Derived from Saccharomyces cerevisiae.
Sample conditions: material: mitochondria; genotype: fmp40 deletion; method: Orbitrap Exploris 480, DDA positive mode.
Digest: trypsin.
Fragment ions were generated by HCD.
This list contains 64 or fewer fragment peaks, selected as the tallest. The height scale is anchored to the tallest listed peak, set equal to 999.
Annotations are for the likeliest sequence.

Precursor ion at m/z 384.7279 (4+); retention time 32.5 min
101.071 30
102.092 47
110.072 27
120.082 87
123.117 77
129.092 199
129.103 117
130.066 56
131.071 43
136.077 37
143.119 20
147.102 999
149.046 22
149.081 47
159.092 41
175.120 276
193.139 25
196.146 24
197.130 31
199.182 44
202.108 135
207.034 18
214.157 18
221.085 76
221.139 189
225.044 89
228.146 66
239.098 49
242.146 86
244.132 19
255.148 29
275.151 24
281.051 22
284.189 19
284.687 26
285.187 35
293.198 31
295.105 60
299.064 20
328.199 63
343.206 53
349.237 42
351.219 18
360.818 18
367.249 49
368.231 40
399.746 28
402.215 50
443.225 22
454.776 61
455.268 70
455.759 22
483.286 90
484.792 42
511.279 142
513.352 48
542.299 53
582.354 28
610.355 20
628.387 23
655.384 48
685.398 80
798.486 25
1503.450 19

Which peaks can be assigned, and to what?
mz,ion
175.12,y1
513.35,y4
628.39,y5
685.40,y6
343.21,y6²⁺
798.49,y7
399.75,y7²⁺
228.15,b2
511.28,b4
610.36,b5
367.25,y3-H2O
368.23,y3-NH3
454.78,y8-H2O²⁺
455.27,y8-NH3²⁺
483.29,a4
582.35,a5
101.07,imm. Q
159.09,imm. W

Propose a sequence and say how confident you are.
RAPWVQLGDKPIR
Chance of being right: 99%

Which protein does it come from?
Large ribosomal subunit protein uL22m (MRPL22, P53881), residues 288 to 300.

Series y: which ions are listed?
y1, y4, y5, y6 and y7.

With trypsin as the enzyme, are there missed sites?
The number of missed sites is 1: after R1.